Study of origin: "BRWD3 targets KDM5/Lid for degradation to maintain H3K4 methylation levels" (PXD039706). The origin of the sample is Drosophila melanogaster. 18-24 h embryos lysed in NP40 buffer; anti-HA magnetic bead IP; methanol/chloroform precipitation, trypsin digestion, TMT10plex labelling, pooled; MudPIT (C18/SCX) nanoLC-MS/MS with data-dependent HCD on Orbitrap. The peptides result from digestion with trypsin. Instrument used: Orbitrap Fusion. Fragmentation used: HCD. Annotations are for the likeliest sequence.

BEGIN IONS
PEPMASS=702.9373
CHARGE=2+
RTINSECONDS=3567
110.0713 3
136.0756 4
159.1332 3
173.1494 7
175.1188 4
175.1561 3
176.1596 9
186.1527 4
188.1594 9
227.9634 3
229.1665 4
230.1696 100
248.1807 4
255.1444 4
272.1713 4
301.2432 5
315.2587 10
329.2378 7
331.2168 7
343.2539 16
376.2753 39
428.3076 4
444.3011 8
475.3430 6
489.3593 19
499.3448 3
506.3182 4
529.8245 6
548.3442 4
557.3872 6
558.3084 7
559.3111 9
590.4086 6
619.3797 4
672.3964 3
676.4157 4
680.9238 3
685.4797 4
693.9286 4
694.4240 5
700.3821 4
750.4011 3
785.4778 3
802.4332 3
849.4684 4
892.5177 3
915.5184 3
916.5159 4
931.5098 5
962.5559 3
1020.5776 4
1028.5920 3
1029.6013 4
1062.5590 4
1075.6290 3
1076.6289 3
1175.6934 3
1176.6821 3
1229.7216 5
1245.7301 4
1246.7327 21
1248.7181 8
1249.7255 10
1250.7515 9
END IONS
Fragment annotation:
| m/z | ion |
|---|---|
| 230.1696 | intact tag |
| 376.2753 | y1 |
| 489.3593 | y2 |
| 329.2378 | b1 |
| 529.8245 | y8-H2O++ |
| 301.2432 | a1 |
| 694.4240 | parent-NH3++ |
| 1029.6013 | b8 |
| 916.5159 | b7 |
| 693.9286 | parent-H2O++ |
| 428.3076 | b2 |
| 1076.6289 | y8 |
| 785.4778 | b6 |
| 499.3448 | b3 |
First choice: [TMT6plex]-VVAANTMLK[TMT6plex] (confidence 99%)
Formula: C57[13C]8H115N13[15N]2O16S
Precursor mass error: +1.7 ppm
Explained intensity: 44%
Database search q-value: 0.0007
Source protein: Proteasome subunit beta (Prosbeta2, O17312)
Species: Drosophila melanogaster
Precursor neutral mass: 1403.860 Da
Residues the ladder does not order: A4-T6